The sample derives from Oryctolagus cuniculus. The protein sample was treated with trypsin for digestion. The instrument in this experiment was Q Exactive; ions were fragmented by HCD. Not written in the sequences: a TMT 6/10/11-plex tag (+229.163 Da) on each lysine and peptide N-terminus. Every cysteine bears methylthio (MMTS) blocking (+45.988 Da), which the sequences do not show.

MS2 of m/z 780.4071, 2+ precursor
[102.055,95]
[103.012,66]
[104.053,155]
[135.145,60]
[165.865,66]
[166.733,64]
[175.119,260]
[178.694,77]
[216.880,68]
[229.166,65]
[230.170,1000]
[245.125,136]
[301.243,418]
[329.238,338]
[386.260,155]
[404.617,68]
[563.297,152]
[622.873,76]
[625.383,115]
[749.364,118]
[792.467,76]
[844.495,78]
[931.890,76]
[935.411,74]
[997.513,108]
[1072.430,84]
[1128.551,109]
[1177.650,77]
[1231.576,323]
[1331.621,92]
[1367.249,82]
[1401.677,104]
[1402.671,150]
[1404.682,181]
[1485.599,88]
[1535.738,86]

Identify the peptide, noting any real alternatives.
VGPAAGEGEMAVSR (99%)

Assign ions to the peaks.
mz,ion
102.055,E immonium
104.053,M immonium
175.119,y(1)
230.170,cleaved tag
245.125,y(2)-NH3
301.243,a(1)
329.238,b(1)
386.260,b(2)
563.297,y(5)
625.383,b(5)
749.364,y(7)
935.411,y(9)
997.513,b(9)
1128.551,b(10)
1231.576,y(13)

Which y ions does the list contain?
y1, y5, y7, y9 and y13.

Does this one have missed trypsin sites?
Zero missed sites.

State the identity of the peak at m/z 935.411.
m/z 935.411 represents y(9), namely the last 9 residues (GEGEMAVSR), charge 1+.

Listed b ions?
b1, b2, b5, b9 and b10.